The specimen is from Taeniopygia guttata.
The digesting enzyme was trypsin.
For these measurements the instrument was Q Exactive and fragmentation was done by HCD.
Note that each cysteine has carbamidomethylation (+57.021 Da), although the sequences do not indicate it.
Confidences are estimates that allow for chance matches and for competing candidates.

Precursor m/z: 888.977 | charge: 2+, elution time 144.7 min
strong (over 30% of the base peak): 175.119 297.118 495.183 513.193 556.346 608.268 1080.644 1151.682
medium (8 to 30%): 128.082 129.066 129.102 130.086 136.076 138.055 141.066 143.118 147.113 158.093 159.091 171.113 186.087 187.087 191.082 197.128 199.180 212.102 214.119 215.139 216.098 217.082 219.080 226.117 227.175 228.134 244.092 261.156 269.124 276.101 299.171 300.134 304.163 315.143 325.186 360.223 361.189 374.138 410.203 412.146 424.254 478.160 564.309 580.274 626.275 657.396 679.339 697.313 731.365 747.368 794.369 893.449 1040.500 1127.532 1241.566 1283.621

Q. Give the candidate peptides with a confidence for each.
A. [Gln->pyro-Glu]-QGQDTIAPNLVTPVVNK
Estimated probability: 99%
Other contenders: -

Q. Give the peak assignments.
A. {"129.102": "y1-H2O", "130.086": "y1-NH3", "141.066": "a2", "147.113": "y1", "158.093": "internal GQ-CO", "186.087": "internal GQ", "197.128": "internal PV", "212.102": "internal PN", "214.119": "internal VN", "215.139": "internal TI", "216.098": "internal QD-CO", "217.082": "internal DT", "228.134": "internal NL", "244.092": "internal QD", "261.156": "y2", "269.124": "a3", "297.118": "b3", "325.186": "internal PNL", "360.223": "y3", "412.146": "b4", "424.254": "internal PNLV", "495.183": "b5-H2O", "513.193": "b5", "556.346": "y5", "608.268": "b6-H2O", "626.275": "b6", "657.396": "y6", "697.313": "b7", "794.369": "b8", "1080.644": "y10", "1151.682": "y11"}